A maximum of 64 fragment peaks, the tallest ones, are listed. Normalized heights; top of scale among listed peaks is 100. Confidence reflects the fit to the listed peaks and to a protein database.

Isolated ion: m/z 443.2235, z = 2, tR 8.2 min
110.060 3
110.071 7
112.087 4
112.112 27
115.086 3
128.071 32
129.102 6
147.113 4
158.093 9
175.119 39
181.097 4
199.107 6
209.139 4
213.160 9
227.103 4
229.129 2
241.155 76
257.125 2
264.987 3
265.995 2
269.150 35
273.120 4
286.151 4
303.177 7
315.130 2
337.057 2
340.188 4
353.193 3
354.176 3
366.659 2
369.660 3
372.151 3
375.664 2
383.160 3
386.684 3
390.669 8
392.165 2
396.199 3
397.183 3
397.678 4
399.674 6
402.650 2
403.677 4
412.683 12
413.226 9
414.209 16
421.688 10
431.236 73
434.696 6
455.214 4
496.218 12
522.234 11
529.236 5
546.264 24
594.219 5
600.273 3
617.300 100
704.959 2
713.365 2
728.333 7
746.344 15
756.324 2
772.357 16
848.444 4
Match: (+26)-IEADQGAR (85%)
Calculated mass: 884.4352 Da
Precursor error: -3.1 ppm
Organism: Bos taurus
Precursor neutral mass: 884.432 Da
Explained peaks: 112.09 (imm R-NH3); 112.11 (a1); 158.09 (y1-NH3); 175.12 (y1); 229.13 (y2-NH3); 241.16 (a2); 257.13 (internal-QGA); 269.15 (b2); 286.15 (y3-NH3); 303.18 (y3); 315.13 (internal-ADQ); 340.19 (b3); 372.15 (internal-ADQG); 413.23 (y4-H2O); 414.21 (y4-NH3); 431.24 (y4); 455.21 (b4); 529.24 (y5-NH3); 546.26 (y5); 600.27 (y6-NH3); 617.30 (y6); 728.33 (y7-H2O); 746.34 (y7)

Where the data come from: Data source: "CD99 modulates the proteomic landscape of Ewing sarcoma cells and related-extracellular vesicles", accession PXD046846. The sample was obtained from Homo sapiens. The study asks how silencing of the surface molecule CD99 changes the proteome of Ewing sarcoma cells and their extracellular vesicles. Stable CD99-silenced (shRNA) and scrambled-control TC-71 cells were compared by label-free proteomics. This deposit holds the vesicle runs: two variants, each with two biological replicates injected twice. Sample details: strain: TC-71; material: extracellular vesicles from cell culture medium; health: Ewing sarcoma; medium: IMDM with 10% vesicle-depleted fetal bovine serum; time: 24 h conditioning; extract: RIPA lysate, tryptic digest. Proteins were cut into peptides with trypsin. Run on Q Exactive.